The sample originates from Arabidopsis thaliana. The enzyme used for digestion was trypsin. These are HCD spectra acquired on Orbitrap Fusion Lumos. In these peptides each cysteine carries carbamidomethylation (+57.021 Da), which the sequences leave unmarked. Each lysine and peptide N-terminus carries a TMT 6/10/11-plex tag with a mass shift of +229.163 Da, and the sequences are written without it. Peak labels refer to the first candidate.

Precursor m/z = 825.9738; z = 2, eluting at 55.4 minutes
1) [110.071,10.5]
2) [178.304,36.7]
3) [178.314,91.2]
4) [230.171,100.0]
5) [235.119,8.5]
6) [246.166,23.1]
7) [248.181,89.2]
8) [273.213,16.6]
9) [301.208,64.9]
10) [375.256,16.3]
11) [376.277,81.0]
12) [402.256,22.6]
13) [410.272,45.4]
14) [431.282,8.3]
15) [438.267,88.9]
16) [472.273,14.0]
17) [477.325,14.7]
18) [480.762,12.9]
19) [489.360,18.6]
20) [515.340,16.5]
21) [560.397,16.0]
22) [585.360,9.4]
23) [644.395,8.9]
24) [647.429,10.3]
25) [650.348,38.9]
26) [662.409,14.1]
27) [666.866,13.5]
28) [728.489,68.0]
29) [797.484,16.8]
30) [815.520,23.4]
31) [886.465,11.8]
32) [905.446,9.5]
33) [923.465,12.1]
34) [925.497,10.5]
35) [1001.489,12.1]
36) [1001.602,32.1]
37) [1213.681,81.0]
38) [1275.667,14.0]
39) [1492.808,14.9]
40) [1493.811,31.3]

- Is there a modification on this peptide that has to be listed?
  None to report.

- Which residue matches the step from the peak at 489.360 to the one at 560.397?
  For a gap of 71.037, the match is alanine (A), with residue mass 71.037.

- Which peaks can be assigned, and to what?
  110.071 → immonium H
230.171 → intact tag
235.119 → internal HP
273.213 → a1
301.208 → b1
376.277 → y1
410.272 → a2
438.267 → b2
489.360 → y2
560.397 → y3
650.348 → b4
666.866 → y10-H2O++
728.489 → y5
815.520 → y6
905.446 → b6-H2O
923.465 → b6
1001.602 → y7
1213.681 → y9
1275.667 → b10

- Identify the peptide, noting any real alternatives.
  AHPDWSPAAIK 0.99

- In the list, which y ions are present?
  y1, y2, y3, y5, y6, y7 and y9.

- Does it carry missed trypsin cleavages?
  Zero.

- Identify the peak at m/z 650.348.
  Ion b4 is the peak at m/z 650.348: the first 4 residues (AHPD), charge 1+.